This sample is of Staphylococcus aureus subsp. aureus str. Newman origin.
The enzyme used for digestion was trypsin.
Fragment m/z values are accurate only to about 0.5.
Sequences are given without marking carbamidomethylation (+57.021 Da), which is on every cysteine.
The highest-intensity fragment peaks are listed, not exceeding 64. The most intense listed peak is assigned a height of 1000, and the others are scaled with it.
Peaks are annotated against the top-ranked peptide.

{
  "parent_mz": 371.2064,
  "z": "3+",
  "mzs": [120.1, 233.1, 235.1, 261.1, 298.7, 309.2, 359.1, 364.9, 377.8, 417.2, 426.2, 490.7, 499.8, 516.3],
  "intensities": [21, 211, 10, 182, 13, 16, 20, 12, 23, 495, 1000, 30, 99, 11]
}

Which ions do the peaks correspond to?
120.1 = immonium F, 233.1 = a2, 261.1 = b2, 377.8 = y6++, 417.2 = y7-H2O++, 426.2 = y7++, 490.7 = y8-H2O++, 499.8 = y8++, 516.3 = y4

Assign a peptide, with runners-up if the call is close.
1. IFPHTPYTK[+8.0142] (99%)